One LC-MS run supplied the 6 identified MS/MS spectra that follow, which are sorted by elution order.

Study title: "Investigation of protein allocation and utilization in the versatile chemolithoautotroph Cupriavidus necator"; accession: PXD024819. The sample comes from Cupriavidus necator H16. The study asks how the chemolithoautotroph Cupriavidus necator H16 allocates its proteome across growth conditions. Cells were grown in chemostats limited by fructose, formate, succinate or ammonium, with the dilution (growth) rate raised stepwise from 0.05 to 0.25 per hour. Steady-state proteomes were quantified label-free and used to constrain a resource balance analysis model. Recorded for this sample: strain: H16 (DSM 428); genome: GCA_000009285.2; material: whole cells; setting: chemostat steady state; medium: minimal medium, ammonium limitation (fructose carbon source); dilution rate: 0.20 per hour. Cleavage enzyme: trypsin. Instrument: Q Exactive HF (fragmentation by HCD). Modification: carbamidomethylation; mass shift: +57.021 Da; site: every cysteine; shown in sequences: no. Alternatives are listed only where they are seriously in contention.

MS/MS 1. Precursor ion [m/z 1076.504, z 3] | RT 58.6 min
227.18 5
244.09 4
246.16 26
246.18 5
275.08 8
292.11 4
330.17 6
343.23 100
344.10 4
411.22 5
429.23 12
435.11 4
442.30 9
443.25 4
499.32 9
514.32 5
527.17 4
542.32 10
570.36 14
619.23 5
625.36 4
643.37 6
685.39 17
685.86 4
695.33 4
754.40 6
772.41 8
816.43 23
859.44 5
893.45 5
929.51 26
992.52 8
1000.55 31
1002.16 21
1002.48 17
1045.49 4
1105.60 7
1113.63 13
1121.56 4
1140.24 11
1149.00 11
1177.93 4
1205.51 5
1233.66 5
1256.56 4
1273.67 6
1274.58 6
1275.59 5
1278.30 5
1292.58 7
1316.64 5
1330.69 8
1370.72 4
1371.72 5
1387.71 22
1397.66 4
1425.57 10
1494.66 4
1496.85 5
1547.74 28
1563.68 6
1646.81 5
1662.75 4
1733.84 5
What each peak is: 246.18 [y2]; 343.23 [y3]; 442.30 [y4]; 499.32 [y5]; 570.36 [y6]; 685.39 [y7]; 816.43 [y8]; 929.51 [y9]; 1000.55 [y10]; 1113.63 [y11]; 1273.67 [y12]; 1330.69 [y13]; 1387.71 [y14]; 1547.74 [y15]; 1646.81 [y16]; 1733.84 [y17]; 429.23 [b4]; 542.32 [b5]; 643.37 [b6]; 772.41 [b7]; 859.44 [b8]; 1292.58 [b13]; 1494.66 [b15]; 411.22 [b4-H2O]; 625.36 [b6-H2O]; 754.40 [b7-H2O]; 1274.58 [b13-H2O]; 1563.68 [b16-H2O]; 1662.75 [b17-H2O]; 514.32 [a5]; 244.09 [internal DAG]; 275.08 [internal CGG]; 330.17 [internal SEI]; 435.11 [internal CGGC]
Likeliest peptide: LVSEITESN(deam)GSSSMASVCGGCLALMDAGVPVK
P(correct): 0.90
Alternative assignments: none close
Calculated mass: 3226.4866 Da; Explained intensity: 67%; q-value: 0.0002; Species: Cupriavidus necator

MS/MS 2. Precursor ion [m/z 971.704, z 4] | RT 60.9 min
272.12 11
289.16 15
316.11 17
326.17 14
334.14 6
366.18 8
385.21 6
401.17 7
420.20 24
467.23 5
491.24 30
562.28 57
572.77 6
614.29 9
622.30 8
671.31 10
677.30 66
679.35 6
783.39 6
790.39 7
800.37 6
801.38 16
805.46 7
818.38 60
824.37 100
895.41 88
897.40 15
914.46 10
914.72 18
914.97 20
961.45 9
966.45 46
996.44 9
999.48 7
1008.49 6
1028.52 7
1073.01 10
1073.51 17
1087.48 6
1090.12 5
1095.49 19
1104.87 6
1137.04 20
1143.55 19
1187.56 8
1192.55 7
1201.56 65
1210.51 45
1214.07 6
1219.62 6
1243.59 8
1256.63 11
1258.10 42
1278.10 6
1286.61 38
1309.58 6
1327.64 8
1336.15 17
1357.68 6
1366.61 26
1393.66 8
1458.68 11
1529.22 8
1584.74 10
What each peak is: 289.16 [y2]; 420.20 [y3]; 491.24 [y4]; 562.28 [y5]; 677.30 [y6]; 824.37 [y7]; 895.41 [y8]; 966.45 [y9]; 1095.49 [y10]; 1210.51 [y11]; 1309.58 [y12]; 1366.61 [y13]; 366.18 [b3]; 467.23 [b4]; 614.29 [b5]; 671.31 [b6]; 818.38 [b7]; 1028.52 [b9]; 1143.55 [b10]; 1256.63 [b11]; 1357.68 [b12]; 679.35 [b12++]; 1008.49 [b17++]; 1073.01 [b18++]; 1137.04 [b19++]; 1201.56 [b20++]; 801.38 [b20+++]; 1258.10 [b21++]; 1286.61 [b22++]; 1336.15 [b23++]; 1393.66 [b24++]; 1529.22 [b27++]; 800.37 [b7-H2O]; 999.48 [b17-H2O++]; 1192.55 [b20-H2O++]; 1278.10 [b22-NH3++]; 1327.64 [b23-NH3++]; 790.39 [a7]; 272.12 [internal GVD]; 316.11 [internal DEA]; 326.17 [internal PLD]; 334.14 [internal AFD]; 385.21 [internal IGVD]; 401.17 [internal GVDE]; 1073.51 [b18++ M+1]
Likeliest peptide: LHDTFGFPLDLTQDVCREQEIGVDEAAFDAAMNR as its M+3 isotope
P(correct): 0.99
Alternative assignments: none close
Calculated mass: 3879.7832 Da; Explained intensity: 85%; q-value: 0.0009; Species: Cupriavidus necator

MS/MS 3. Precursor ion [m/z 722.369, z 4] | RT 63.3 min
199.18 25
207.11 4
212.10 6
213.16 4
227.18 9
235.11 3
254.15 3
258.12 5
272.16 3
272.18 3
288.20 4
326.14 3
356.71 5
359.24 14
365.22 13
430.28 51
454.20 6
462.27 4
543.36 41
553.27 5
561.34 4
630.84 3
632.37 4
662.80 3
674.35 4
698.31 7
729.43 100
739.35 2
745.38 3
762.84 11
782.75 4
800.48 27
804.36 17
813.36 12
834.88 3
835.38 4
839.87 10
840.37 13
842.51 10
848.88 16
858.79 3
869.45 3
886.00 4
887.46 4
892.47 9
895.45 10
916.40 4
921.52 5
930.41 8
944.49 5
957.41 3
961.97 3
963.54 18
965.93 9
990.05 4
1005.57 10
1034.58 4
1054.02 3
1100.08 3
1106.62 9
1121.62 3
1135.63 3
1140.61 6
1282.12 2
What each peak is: 288.20 [y2]; 359.24 [y3]; 430.28 [y4]; 543.36 [y5]; 800.48 [y7]; 963.54 [y8]; 1034.58 [y9]; 1135.63 [y10]; 1054.02 [y18++]; 227.18 [b2]; 1121.62 [b9]; 961.97 [b17++]; 356.71 [y6-NH3++]; 199.18 [a2]; 207.11 [internal AY-CO]; 212.10 [internal PN]; 235.11 [internal AY]; 258.12 [internal AW]; 326.14 [internal PNN]; 454.20 [internal PNNQ]; 553.27 [internal PNNQV]; 739.35 [internal PNNQVW]
Likeliest peptide: LIPNNQVWRPCDGAETAYAWLAALR as its M+1 isotope
P(correct): 0.99
Alternative assignments: none close
Calculated mass: 2884.4443 Da; Explained intensity: 41%; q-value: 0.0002; Species: Cupriavidus necator

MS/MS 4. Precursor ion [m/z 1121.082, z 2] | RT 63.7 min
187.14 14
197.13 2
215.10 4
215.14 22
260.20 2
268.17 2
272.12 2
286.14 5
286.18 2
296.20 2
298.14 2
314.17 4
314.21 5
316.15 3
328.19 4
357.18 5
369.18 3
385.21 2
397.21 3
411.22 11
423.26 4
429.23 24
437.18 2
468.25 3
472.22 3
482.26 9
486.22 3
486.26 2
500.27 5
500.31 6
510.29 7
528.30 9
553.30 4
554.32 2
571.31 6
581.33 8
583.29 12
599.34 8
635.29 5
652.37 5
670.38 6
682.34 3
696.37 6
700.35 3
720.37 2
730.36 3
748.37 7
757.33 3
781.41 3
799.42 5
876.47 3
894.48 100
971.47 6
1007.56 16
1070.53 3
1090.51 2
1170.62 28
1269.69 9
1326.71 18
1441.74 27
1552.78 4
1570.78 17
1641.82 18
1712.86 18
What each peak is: 260.20 [y2]; 423.26 [y3]; 583.29 [y4]; 696.37 [y5]; 894.48 [y7]; 1007.56 [y8]; 1170.62 [y9]; 1269.69 [y10]; 1326.71 [y11]; 1441.74 [y12]; 1570.78 [y13]; 1641.82 [y14]; 1712.86 [y15]; 215.14 [b2]; 314.21 [b3]; 429.23 [b4]; 528.30 [b5]; 599.34 [b6]; 670.38 [b7]; 799.42 [b8]; 971.47 [b10]; 1070.53 [b11]; 876.47 [y7-H2O]; 1552.78 [y13-H2O]; 197.13 [b2-H2O]; 296.20 [b3-H2O]; 411.22 [b4-H2O]; 510.29 [b5-H2O]; 581.33 [b6-H2O]; 652.37 [b7-H2O]; 781.41 [b8-H2O]; 187.14 [a2]; 500.31 [a5]; 215.10 [internal VD]; 272.12 [internal AAE]; 286.14 [internal DVA]; 314.17 [internal VDV]; 328.19 [internal LVD]; 357.18 [internal DVAA]; 385.21 [internal VDVA]; 437.18 [internal LCY]; 472.22 [internal PTLC]; 635.29 [internal PTLCY]; 748.37 [internal PTLCYL]
Likeliest peptide: TLVDVAAEN(deam)GVYIPTLCYLK as its M+1 isotope
P(correct): 0.90
Alternative assignments: none close
Calculated mass: 2239.1446 Da; Explained intensity: 87%; Species: Cupriavidus necator

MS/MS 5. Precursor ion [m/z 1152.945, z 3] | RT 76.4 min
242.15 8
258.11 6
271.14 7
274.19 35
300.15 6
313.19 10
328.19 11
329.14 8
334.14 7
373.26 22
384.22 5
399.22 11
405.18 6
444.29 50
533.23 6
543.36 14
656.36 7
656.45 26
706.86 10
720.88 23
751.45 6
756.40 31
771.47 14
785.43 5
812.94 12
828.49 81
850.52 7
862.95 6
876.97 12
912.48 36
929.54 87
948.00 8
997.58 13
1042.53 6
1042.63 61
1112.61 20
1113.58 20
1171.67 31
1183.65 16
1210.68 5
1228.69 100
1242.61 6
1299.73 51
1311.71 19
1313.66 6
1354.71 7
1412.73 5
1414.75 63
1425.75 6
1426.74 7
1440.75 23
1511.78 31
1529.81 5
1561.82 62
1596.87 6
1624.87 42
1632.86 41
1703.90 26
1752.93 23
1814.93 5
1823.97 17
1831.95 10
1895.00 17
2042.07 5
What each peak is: 274.19 [y2]; 373.26 [y3]; 444.29 [y4]; 543.36 [y5]; 656.45 [y6]; 771.47 [y7]; 828.49 [y8]; 929.54 [y9]; 1042.63 [y10]; 1171.67 [y11]; 1228.69 [y12]; 1299.73 [y13]; 1414.75 [y14]; 1561.82 [y15]; 1632.86 [y16]; 1703.90 [y17]; 1831.95 [y18]; 328.19 [b3]; 399.22 [b4]; 751.45 [b7]; 850.52 [b8]; 997.58 [b9]; 1112.61 [b10]; 1183.65 [b11]; 1311.71 [b12]; 656.36 [b12++]; 1440.75 [b13]; 720.88 [b13++]; 1511.78 [b14]; 756.40 [b14++]; 1624.87 [b15]; 812.94 [b15++]; 1752.93 [b16]; 876.97 [b16++]; 1823.97 [b17]; 912.48 [b17++]; 1895.00 [b18]; 948.00 [b18++]; 2042.07 [b19]; 1210.68 [y12-H2O]; 1814.93 [y18-NH3]; 1596.87 [a15]; 242.15 [internal LQ]; 258.11 [internal QE]; 271.14 [internal QAA]; 300.15 [internal VEA]; 313.19 [internal ALQ]; 329.14 [internal AQE]; 334.14 [internal FDA]; 384.22 [internal ALQA]; 405.18 [internal AAFD]
Likeliest peptide: VVEAPVRVFDAQEALQAAFDAGELTGDLVAVVR as its M+1 isotope
P(correct): 0.99
Alternative assignments: none close
Calculated mass: 3454.8096 Da; Explained intensity: 93%; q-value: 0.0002; Species: Cupriavidus necator

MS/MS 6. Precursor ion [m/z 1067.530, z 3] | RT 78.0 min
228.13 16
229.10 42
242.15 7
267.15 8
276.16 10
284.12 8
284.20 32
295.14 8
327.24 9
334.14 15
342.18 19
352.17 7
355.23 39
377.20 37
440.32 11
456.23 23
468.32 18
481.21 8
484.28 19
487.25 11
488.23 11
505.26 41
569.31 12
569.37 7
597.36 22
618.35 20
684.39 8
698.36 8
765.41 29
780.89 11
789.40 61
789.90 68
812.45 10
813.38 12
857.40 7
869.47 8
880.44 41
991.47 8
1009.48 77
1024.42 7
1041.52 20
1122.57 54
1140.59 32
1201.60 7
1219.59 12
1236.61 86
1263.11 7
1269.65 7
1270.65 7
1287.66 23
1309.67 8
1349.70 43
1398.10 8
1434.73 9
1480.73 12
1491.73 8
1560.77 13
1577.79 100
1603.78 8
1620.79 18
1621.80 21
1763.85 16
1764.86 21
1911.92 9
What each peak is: 276.16 [y2]; 377.20 [y3]; 505.26 [y4]; 618.35 [y5]; 765.41 [y6]; 880.44 [y7]; 1009.48 [y8]; 1122.57 [y9]; 1236.61 [y10]; 1349.70 [y11]; 1480.73 [y12]; 1577.79 [y13]; 789.40 [y13++]; 1763.85 [y15]; 284.20 [b3]; 355.23 [b4]; 468.32 [b5]; 597.36 [b6]; 684.39 [b7]; 812.45 [b8]; 869.47 [b9]; 1041.52 [b11]; 1140.59 [b12]; 1287.66 [b13]; 1434.73 [b14]; 1620.79 [b16]; 487.25 [y4-H2O]; 488.23 [y4-NH3]; 991.47 [y8-H2O]; 1219.59 [y10-NH3]; 1560.77 [y13-NH3]; 780.89 [y13-NH3++]; 1269.65 [b13-H2O]; 1603.78 [b16-NH3]; 327.24 [a4]; 440.32 [a5]; 569.37 [a6]; 228.13 [internal LN]; 229.10 [internal PM]; 242.15 [internal IQ]; 267.15 [internal FF-CO]; 284.12 [internal GEP]; 295.14 [internal FF]; 334.14 [internal FGE]; 342.18 [internal PML]; 352.17 [internal FFG]; 456.23 [internal PMLN]; 481.21 [internal FFGE]; 569.31 [internal PMLNL]; 698.36 [internal PMLNLE]; 789.90 [y13++ M+1]; 1270.65 [b13-H2O M+1]; 1621.80 [b16 M+1]; 1764.86 [y15 M+1]
Likeliest peptide: GLIALESQGGDVFFGEPMLNLEDFIQTEK as its M+3 isotope
P(correct): 0.99
Alternative assignments: none close
Calculated mass: 3196.5638 Da; Explained intensity: 93%; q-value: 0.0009; Species: Cupriavidus necator